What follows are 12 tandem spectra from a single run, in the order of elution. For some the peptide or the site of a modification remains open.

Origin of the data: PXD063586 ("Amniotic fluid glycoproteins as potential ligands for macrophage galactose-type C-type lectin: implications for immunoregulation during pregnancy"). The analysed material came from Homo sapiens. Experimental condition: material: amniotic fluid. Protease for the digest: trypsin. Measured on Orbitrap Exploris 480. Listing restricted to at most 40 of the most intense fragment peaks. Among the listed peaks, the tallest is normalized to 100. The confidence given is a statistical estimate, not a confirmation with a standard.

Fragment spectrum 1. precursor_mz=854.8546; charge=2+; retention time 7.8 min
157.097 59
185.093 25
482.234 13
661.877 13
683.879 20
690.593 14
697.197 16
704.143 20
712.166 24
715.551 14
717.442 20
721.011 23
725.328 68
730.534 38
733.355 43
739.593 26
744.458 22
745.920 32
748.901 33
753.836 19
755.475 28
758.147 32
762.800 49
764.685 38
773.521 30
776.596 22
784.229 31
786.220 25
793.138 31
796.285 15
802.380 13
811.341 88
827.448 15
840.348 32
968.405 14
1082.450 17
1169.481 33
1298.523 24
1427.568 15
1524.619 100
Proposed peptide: SPPEESNQN[+0.9840]GGEGSYR (high, 99%)
Chemical formula: C68H101N21O31
Mass error: -1.5 ppm
Protein's organism: Homo sapiens
Order not fixed by the main ion series: G10-E12, G13-R16
Peak assignments: 482.234 y4, 725.328 y7 +GGE, 840.348 y8 +N[+0.9840], 968.405 y9 +Q, 1082.450 y10 +N, 1169.481 y11 +S, 1298.523 y12 +E, 1427.568 y13 +E, 1524.619 y14 +P, 811.341 y15++ +P, 185.093 b2 +SP, 157.097 a2

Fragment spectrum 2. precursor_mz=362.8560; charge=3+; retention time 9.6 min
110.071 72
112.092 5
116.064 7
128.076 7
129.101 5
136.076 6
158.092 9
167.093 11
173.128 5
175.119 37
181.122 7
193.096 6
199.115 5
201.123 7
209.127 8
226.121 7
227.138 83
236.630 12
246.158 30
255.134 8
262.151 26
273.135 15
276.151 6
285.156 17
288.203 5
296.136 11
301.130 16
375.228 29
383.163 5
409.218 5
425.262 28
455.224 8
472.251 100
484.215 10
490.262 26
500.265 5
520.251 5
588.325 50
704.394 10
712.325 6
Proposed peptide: STH[+57.0215]TLDLSR (low, 60%) or [+57.0215]-STHTLDLSR (very low, 10%) or another sequence or form (very low, 30%)
These differ only in where the modification sits.
Peak assignments, taking the likeliest candidate: 175.119 y1 +R, 262.151 y2 +S, 490.262 y4 +DL, 704.394 y6 +TL, 500.265 y8++ +TH[+57.0215], 383.163 b3 +STH[+57.0215], 484.215 b4 +T, 712.325 b6 +LD, 158.092 y1-NH3, 472.251 y4-H2O, 236.630 y4-H2O++, 173.128 int. LS-CO, 201.123 int. LS, 296.136 int. TH[+57.0215], 409.218 int. H[+57.0215]TL, 110.071 Imm-H

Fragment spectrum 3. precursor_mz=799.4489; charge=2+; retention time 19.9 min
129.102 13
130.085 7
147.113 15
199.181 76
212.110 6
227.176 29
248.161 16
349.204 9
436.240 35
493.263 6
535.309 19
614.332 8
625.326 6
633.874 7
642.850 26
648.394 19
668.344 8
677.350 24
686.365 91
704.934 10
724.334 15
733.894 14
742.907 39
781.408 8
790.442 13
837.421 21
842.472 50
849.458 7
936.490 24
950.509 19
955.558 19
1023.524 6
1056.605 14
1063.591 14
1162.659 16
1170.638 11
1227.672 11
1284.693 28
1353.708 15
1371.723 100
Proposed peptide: LLSGGNTLH[+57.0215]LVSTTK (fairly high, 90%)
Chemical formula: C69H120N20O23
Mass error: -0.2 ppm
Protein's organism: Homo sapiens
Order not fixed by the main ion series: G5-N6
Peak assignments: 147.113 y1 +K, 248.161 y2 +T, 349.204 y3 +T, 436.240 y4 +S, 535.309 y5 +V, 648.394 y6 +L, 842.472 y7 +H[+57.0215], 955.558 y8 +L, 1056.605 y9 +T, 1227.672 y11 +GN, 1284.693 y12 +G, 642.850 y12++, 1371.723 y13 +S, 686.365 y13++, 742.907 y14++ +L, 227.176 b2 +LL, 950.509 b9, 1063.591 b10 +L, 1162.659 b11 +V, 129.102 y1-H2O, 130.085 y1-NH3, 1353.708 y13-H2O, 625.326 b7-H2O, 199.181 a2, 790.442 precursor-H2O++

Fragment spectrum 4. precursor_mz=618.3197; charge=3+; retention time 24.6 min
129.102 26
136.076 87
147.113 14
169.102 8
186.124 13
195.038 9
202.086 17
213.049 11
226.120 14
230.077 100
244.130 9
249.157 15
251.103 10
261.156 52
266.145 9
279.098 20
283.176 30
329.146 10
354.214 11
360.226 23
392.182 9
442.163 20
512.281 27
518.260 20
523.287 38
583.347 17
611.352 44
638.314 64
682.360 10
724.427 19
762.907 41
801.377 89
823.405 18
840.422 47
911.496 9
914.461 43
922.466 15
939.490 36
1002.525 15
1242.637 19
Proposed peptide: DNVPK[+57.0215]ATGVLYDYVNK (medium, 75%) or another sequence or form (very low, 25%)
Peak assignments: 147.113 y1 +K, 261.156 y2 +N, 360.226 y3 +V, 523.287 y4 +Y, 638.314 y5 +D, 801.377 y6 +Y, 914.461 y7 +L, 1242.637 y11, 762.907 y13++ +PK[+57.0215], 230.077 b2 +DN, 329.146 b3 +V, 840.422 b8, 939.490 b9 +V, 129.102 y1-H2O, 244.130 y2-NH3, 213.049 b2-NH3, 922.466 b9-NH3, 911.496 a9, 251.103 int. YD-CO, 279.098 int. YD, 283.176 int. PK[+57.0215], 354.214 int. PK[+57.0215]A, 392.182 int. LYD, 442.163 int. YDY, 512.281 int. PK[+57.0215]ATG, 611.352 int. PK[+57.0215]ATGV, 136.076 Imm-Y

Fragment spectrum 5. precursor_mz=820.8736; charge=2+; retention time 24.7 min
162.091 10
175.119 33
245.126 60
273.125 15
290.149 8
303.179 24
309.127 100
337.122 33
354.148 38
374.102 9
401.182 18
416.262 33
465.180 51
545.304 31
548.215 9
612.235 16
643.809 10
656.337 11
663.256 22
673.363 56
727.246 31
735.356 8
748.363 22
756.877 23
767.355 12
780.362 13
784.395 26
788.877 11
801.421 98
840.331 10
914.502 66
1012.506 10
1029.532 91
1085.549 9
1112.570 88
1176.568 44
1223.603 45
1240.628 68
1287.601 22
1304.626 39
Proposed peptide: [+42.0106]-MYQM[+15.9949]DIQQELQR (medium, 80%) or another sequence or form (very low, 20%)
Peak assignments: 175.119 y1 +R, 303.179 y2 +Q, 416.262 y3 +L, 545.304 y4 +E, 673.363 y5 +Q, 801.421 y6 +Q, 914.502 y7 +I, 1029.532 y8 +D, 1176.568 y9 +M[+15.9949], 1304.626 y10 +Q, 337.122 b2 +[+42.0106]-MY, 465.180 b3 +Q, 727.246 b5 +M[+15.9949]D, 840.331 b6 +I, 656.337 y5-NH3, 784.395 y6-NH3, 1012.506 y8-NH3, 1112.570 y9-CH4SO, 1240.628 y10-CH4SO, 1287.601 y10-NH3, 643.809 y10-H2O++, 548.215 b4-CH4SO, 309.127 a2, 788.877 precursor-CH4SO++

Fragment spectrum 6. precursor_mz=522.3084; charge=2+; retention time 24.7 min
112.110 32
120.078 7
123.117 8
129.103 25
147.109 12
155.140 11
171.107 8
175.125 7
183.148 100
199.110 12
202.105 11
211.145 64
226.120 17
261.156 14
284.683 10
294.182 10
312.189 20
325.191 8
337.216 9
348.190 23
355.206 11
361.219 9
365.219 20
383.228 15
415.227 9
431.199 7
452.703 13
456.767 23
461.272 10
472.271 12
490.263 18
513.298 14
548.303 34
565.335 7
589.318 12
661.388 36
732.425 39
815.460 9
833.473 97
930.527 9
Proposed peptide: [+26.0157]-LATALSLSNK (low, 60%) or another sequence or form (low, 40%)
Peak assignments: 261.156 y2 +NK, 348.190 y3 +S, 461.272 y4 +L, 548.303 y5 +S, 661.388 y6 +L, 732.425 y7 +A, 833.473 y8 +T, 211.145 b2 +[+26.0157]-LA, 312.189 b3 +T, 383.228 b4 +A, 129.103 y1-H2O, 815.460 y8-H2O, 294.182 b3-H2O, 365.219 b4-H2O, 565.335 b6-H2O, 112.110 a1, 183.148 a2, 513.298 precursor-H2O++

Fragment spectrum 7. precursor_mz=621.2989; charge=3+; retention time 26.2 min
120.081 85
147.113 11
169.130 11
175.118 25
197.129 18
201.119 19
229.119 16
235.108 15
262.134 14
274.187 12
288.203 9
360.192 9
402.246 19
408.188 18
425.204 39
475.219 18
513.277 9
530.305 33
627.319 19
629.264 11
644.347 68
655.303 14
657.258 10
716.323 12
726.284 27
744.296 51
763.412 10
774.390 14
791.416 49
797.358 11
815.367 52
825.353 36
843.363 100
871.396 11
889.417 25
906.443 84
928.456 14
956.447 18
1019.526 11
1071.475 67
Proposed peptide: AEDH[+57.0215]FSVIDFNQNIR (very low, 30%) or [+57.0215]-AEDHFSVIDFNQNIR (very low, 30%) or AE[+57.0215]DHFSVIDFNQNIR (very low, 10%) or AED[+57.0215]HFSVIDFNQNIR (very low, 5%) or another sequence or form (very low, 25%)
These differ only in where the modification sits.
Peak assignments, taking the likeliest candidate: 175.118 y1 +R, 288.203 y2 +I, 402.246 y3 +N, 530.305 y4 +Q, 644.347 y5 +N, 791.416 y6 +F, 906.443 y7 +D, 1019.526 y8 +I, 657.258 b5, 744.296 b6 +S, 843.363 b7 +V, 956.447 b8 +I, 1071.475 b9 +D, 513.277 y4-NH3, 627.319 y5-NH3, 774.390 y6-NH3, 889.417 y7-NH3, 726.284 b6-H2O, 825.353 b7-H2O, 629.264 a5, 815.367 a7, 928.456 a8, 229.119 int. ID, 235.108 int. FS, 120.081 Imm-F

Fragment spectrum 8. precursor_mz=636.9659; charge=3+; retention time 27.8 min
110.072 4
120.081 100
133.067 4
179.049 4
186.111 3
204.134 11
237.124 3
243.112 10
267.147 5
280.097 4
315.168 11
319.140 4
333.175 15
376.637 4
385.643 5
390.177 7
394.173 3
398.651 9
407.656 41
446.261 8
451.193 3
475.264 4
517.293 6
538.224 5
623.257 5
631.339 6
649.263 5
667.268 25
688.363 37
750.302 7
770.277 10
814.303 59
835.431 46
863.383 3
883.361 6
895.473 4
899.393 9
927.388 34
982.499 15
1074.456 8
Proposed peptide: [+26.0157]-TEHGSEM[+15.9949]LFFGNAIEGK (medium, 80%) or another sequence or form (very low, 20%)
Peak assignments: 204.134 y2 +GK, 333.175 y3 +E, 446.261 y4 +I, 517.293 y5 +A, 631.339 y6 +N, 688.363 y7 +G, 835.431 y8 +F, 982.499 y9 +F, 394.173 b3 +[+26.0157]-TEH, 451.193 b4 +G, 538.224 b5 +S, 667.268 b6 +E, 814.303 b7 +M[+15.9949], 407.656 b7++, 927.388 b8 +L, 1074.456 b9 +F, 315.168 y3-H2O, 649.263 b6-H2O, 750.302 b7-CH4SO, 398.651 b7-H2O++, 899.393 a8, 319.140 int. FGN, 390.177 int. FGNA, 110.072 Imm-H, 120.081 Imm-F

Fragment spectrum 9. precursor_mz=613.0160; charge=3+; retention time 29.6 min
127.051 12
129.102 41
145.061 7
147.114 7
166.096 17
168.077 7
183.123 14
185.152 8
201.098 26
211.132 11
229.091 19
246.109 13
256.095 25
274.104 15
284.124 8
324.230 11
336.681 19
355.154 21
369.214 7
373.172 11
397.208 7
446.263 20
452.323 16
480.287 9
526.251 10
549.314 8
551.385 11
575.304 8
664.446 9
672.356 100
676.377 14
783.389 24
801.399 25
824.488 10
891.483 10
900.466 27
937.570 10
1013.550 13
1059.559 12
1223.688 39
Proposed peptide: [+57.0215]-DTVIKPLLVEPEGLEK (medium, 65%) or D[+57.0215]TVIKPLLVEPEGLEK (very low, 10%) or another sequence or form (very low, 25%)
These differ only in where the modification sits.
Peak assignments, taking the likeliest candidate: 147.114 y1 +K, 446.263 y4 +GLE, 575.304 y5 +E, 672.356 y6 +P, 336.681 y6++, 801.399 y7 +E, 900.466 y8 +V, 1013.550 y9 +L, 1223.688 y11 +PL, 274.104 b2 +[+57.0215]-DT, 373.172 b3 +V, 824.488 b7, 937.570 b8 +L, 129.102 y1-H2O, 783.389 y7-H2O, 256.095 b2-H2O, 145.061 a1, 246.109 a2, 284.124 int. PEG, 324.230 int. PLL, 397.208 int. PEGL, 452.323 int. IKPL, 526.251 int. PEGLE

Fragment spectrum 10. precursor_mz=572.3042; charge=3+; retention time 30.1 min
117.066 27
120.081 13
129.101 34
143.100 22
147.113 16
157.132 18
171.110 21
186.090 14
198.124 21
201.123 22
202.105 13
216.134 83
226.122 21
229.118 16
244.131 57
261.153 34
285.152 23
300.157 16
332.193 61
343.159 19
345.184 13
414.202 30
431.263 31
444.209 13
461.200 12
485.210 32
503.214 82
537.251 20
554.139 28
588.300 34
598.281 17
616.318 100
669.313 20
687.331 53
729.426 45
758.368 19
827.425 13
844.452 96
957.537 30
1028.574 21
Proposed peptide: [+57.0215]-SVSDGIAALDLNAVANK (medium, 65%) or another sequence or form (very low, 35%)
Peak assignments: 147.113 y1 +K, 261.153 y2 +N, 332.193 y3 +A, 431.263 y4 +V, 216.134 y4++, 729.426 y7 +LNA, 844.452 y8 +D, 957.537 y9 +L, 1028.574 y10 +A, 244.131 b2 +[+57.0215]-SV, 503.214 b5 +SDG, 687.331 b7 +IA, 758.368 b8 +A, 129.101 y1-H2O, 827.425 y8-NH3, 226.122 b2-H2O, 598.281 b6-H2O, 117.066 a1, 201.123 int. LD-CO, 229.118 int. LD, 300.157 int. ALD, 343.159 int. DLN, 414.202 int. DLNA

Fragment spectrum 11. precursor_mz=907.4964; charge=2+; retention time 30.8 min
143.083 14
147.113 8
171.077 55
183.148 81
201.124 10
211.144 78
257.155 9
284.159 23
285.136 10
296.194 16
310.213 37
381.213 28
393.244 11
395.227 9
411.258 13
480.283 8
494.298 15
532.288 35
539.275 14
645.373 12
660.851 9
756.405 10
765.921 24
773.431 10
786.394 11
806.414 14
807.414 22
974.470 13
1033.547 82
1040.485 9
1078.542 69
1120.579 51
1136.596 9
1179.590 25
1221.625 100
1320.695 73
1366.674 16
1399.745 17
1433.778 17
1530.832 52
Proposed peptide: [+26.0157]-SGIPIVTSPYQIHFTK (medium, 80%) or another sequence or form (very low, 20%)
Peak assignments: 147.113 y1 +K, 395.227 y3 +FT, 532.288 y4 +H, 645.373 y5 +I, 773.431 y6 +Q, 1033.547 y8 +PY, 1120.579 y9 +S, 1221.625 y10 +T, 1320.695 y11 +V, 660.851 y11++, 1433.778 y12 +I, 1530.832 y13 +P, 765.921 y13++, 171.077 b2 +[+26.0157]-SG, 284.159 b3 +I, 381.213 b4 +P, 494.298 b5 +I, 756.405 y6-NH3, 143.083 a2, 183.148 int. IP-CO, 201.124 int. VT, 211.144 int. IP, 285.136 int. HF, 310.213 int. PIV, 411.258 int. PIVT, 786.394 int. PYQIHF

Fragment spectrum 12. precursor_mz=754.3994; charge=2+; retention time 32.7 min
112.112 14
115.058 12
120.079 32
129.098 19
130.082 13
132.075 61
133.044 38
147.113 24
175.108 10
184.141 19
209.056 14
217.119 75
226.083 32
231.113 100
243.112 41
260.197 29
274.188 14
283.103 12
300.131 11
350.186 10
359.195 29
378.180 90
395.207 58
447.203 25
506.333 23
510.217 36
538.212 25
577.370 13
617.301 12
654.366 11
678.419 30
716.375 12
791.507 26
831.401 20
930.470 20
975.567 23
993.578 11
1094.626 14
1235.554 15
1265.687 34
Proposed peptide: NQGNTW[+15.9949]LTAFVLK (fairly high, 90%)
Chemical formula: C69H106N18O20
Mass error: +0.8 ppm
Order not fixed by the main ion series: N1-Q2, F10-V11
Peak assignments: 147.113 y1 +K, 260.197 y2 +L, 506.333 y4 +FV, 577.370 y5 +A, 678.419 y6 +T, 791.507 y7 +L, 993.578 y8 +W[+15.9949], 1094.626 y9 +T, 1265.687 y11 +GN, 243.112 b2 +NQ, 300.131 b3 +G, 975.567 y8-H2O, 226.083 b2-NH3, 283.103 b3-NH3, 120.079 Imm-F